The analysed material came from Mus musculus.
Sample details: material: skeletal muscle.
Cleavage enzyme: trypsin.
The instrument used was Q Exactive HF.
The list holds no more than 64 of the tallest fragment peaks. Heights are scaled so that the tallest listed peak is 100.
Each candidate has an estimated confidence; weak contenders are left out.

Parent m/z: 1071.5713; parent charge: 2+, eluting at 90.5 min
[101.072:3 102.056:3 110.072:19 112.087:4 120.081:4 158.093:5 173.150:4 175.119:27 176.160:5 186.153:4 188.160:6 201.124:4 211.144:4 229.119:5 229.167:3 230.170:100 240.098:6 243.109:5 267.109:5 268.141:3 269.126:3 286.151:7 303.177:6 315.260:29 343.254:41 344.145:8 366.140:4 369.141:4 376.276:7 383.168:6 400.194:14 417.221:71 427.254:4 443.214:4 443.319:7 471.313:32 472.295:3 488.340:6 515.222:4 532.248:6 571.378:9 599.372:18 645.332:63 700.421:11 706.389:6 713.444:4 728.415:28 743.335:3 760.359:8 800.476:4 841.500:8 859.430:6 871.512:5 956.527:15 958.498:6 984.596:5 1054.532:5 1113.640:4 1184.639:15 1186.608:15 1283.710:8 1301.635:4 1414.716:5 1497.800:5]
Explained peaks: 175.119: y1+, 303.177: y2+, 417.221: y3+, 532.248: y4+, 645.332: y5+, 760.359: y6+, 859.430: y7+, 958.498: y8+, 1186.608: y10+, 1301.635: y11+, 1414.716: y12+, 343.254: b1+, 471.313: b2+, 599.372: b3+, 728.415: b4+, 841.500: b5+, 956.527: b6+, 1184.639: b8+, 1283.710: b9+, 1497.800: b11+, 158.093: y1-NH3+, 286.151: y2-NH3+, 400.194: y3-NH3+, 515.222: y4-NH3+, 743.335: y6-NH3+, 1054.532: b7-NH3+, 315.260: a1+, 443.319: a2+, 571.378: a3+, 700.421: a4+, 201.124: int(LD-CO), 229.119: int(LD), 243.109: int(NQ), 344.145: int(LDD), 427.254: int(DLVV), 443.214: int(DDLV), 101.072: immonium Q, 102.056: immonium E, 112.087: immonium R-NH3, 230.170: intact tag
Best candidate: [TMT6plex]-LQQELDDLVVDLDNQR
How sure: 99%
Modified residues: a TMT 6/10/11-plex tag on the N-terminus | Chemical formula: C88[13C]4H153N24[15N]O33 | Theoretical neutral mass: 2141.1167 Da | Precursor error: +5.3 ppm | Intensity explained: 83% | Cleavages seen: 14 of 15 | Protein: Myosin-11 (Myh11, O08638) | Protein positions: 1425-1440 | Taxon: Mus musculus | Observed mass: 2141.128 Da | Order taken from the database: D7-L8